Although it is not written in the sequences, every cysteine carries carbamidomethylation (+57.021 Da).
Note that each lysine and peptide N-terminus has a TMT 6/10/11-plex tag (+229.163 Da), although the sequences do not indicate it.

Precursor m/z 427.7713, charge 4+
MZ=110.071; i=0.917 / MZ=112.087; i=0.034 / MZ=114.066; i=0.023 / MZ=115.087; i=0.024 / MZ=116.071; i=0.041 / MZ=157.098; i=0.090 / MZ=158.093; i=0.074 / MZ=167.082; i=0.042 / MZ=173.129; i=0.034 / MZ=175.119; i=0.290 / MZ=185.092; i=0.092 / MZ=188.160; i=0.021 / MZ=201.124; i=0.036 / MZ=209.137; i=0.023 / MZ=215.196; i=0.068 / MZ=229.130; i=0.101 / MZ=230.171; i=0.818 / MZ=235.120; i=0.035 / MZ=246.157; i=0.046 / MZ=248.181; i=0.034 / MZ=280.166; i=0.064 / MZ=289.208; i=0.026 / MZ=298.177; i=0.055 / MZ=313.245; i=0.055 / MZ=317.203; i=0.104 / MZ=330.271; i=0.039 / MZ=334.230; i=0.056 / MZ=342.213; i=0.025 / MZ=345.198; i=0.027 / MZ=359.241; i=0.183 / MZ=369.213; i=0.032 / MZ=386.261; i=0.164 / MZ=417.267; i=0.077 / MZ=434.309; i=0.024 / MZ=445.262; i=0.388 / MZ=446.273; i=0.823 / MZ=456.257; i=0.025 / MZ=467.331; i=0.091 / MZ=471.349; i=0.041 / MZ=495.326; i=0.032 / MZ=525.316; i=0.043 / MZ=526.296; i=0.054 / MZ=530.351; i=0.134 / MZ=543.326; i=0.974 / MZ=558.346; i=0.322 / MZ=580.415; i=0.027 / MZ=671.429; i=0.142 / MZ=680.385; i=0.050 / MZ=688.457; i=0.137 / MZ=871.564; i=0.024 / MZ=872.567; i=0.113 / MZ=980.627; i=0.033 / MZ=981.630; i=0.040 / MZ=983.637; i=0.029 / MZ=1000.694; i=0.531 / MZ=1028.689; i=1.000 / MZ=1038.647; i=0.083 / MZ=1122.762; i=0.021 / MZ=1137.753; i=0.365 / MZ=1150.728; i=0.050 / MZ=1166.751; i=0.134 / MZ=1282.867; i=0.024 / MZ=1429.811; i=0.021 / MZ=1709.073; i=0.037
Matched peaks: H immonium (110.07), R-NH3 immonium (112.09), int(PS-CO) (157.10), y1-NH3 (158.09), int(PS-H2O) (167.08), int(SL-CO) (173.13), y1 (175.12), int(PS) (185.09), int(SL) (201.12), y2-NH3 (229.13), cleaved tag (230.17), int(HP) (235.12), y2 (246.16), int(PSL-H2O) (280.17), a1 (289.21), int(PSL) (298.18), b1 (317.20), y3-NH3 (342.21), y3 (359.24), int(PSLA) (369.21), a2 (417.27), b2 (445.26), y4 (446.27), int(KH-CO) (467.33), int(LK) (471.35), int(KH) (495.33), y5-H2O (525.32), y5-NH3 (526.30), a3 (530.35), y5 (543.33), b3 (558.35), b4 (671.43), y6 (680.39), a5 (1000.69), b5 (1028.69), y8 (1150.73)
Top candidate: SQILKHPSLAR
Certainty: almost certain, 99%
Mods: only the fixed ones
Formula: C71[13C]8H136N20[15N]2O19
Precursor error: -0.0 ppm
Matched intensity: 82%
From protein: Large ribosomal subunit protein mL37 (MRPL37, Q9BZE1)
Residues: 190-200

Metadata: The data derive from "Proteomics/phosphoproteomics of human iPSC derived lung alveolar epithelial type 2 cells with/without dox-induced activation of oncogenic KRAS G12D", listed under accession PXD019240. The sample derives from Homo sapiens. Sample details: strain: iPSC line with NKX2-1 GFP and SFTPC tdTomato reporters; material: iPSC-derived alveolar epithelial type 2 cells; genotype: doxycycline-inducible KRAS G12D in AAVS1; extract: whole proteome; tmt mix: doxycycline vs vehicle. Proteins were digested with trypsin. Instrument: Q Exactive HF-X. Fragment m/z values are singly charged equivalents where a charge could be assigned, and as recorded otherwise.